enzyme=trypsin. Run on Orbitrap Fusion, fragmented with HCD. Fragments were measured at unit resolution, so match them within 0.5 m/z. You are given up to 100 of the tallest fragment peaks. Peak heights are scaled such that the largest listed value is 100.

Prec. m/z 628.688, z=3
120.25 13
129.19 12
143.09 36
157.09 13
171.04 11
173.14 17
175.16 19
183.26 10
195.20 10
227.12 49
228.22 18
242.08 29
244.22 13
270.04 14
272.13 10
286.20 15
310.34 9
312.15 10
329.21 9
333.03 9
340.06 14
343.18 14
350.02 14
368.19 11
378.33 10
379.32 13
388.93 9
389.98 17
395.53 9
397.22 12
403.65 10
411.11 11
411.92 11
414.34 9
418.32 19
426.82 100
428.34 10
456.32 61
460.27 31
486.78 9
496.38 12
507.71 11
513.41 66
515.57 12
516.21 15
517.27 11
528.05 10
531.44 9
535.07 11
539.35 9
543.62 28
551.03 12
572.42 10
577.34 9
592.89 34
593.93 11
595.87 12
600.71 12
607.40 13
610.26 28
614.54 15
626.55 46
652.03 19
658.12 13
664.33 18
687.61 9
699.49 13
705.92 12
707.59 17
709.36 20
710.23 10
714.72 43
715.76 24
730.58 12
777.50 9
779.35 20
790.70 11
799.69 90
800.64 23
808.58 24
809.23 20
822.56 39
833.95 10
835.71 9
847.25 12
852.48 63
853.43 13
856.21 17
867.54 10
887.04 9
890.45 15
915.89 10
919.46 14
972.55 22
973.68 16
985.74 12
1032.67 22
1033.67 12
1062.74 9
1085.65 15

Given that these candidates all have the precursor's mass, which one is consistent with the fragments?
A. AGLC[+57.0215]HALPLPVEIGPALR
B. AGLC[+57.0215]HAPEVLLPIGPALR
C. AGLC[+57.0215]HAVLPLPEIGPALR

AGLC[+57.0215]HAVLPLPEIGPALR (C).

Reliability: very strong
Annotated peaks: b2 at 129.19, y1 at 175.16, b3 at 242.08, y8^2 at 426.82, y4 at 456.32, b9^2 at 460.27, y5 at 513.41, b5 at 539.35, b6 at 610.26, y6 at 626.55, b7 at 709.36, b7+i at 710.23, b14^2 at 714.72, y8 at 852.48, y8+i at 853.43, b9 at 919.46, b10 at 1032.67, b10+i at 1033.67, y10 at 1062.74